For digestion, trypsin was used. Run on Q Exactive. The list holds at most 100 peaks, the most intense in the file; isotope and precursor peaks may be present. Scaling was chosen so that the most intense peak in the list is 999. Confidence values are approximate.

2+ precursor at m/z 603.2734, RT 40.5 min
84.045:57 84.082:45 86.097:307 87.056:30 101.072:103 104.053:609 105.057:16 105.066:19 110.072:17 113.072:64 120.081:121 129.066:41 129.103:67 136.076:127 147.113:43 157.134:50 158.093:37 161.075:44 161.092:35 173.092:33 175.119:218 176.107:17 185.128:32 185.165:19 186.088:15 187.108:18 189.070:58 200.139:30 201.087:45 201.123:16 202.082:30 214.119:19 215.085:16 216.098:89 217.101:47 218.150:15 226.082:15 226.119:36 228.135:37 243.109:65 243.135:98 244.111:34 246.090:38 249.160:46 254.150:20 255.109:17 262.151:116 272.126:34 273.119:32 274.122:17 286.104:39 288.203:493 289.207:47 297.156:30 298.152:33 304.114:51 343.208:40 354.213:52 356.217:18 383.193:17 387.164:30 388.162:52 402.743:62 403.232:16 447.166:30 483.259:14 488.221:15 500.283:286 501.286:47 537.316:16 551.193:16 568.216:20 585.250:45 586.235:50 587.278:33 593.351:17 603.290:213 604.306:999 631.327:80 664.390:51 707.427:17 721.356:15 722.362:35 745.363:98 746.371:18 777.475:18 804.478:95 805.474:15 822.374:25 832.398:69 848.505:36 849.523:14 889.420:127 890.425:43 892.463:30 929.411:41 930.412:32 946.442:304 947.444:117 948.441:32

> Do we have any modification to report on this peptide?
No, nothing to report.

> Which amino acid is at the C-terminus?
The residue is arginine (R).

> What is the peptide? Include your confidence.
AGMGGSNMPDLR
Certainty: 99%

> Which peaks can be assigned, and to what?
86.097 → imm(L/I)
87.056 → imm(N)
101.072 → a2
104.053 → imm(M)
105.057 → imm(M) M+1
129.066 → b2
158.093 → y1-NH3
161.075 → internal GM-CO
175.119 → y1
189.070 → internal GM
202.082 → internal SN
246.090 → internal NM
288.203 → y2
289.207 → y2 M+1
403.232 → y3
483.259 → y4-NH3
500.283 → y4
501.286 → y4 M+1
631.327 → y5
745.363 → y6
746.371 → y6 M+1
832.398 → y7
889.420 → y8
890.425 → y8 M+1
929.411 → y9-NH3
930.412 → y9-NH3 M+1
946.442 → y9
947.444 → y9 M+1
948.441 → y9 M+2

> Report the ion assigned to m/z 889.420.
That's y8 at m/z 889.420, in other words the last 8 residues (GSNMPDLR), charge 1+.

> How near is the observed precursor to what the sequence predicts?
Since the calculated m/z is 603.2737, the error works out to -0.5 ppm.

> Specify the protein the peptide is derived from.
Peptidyl-prolyl cis-trans isomerase (Pden_1916, A1B3B6), residues 104 to 115.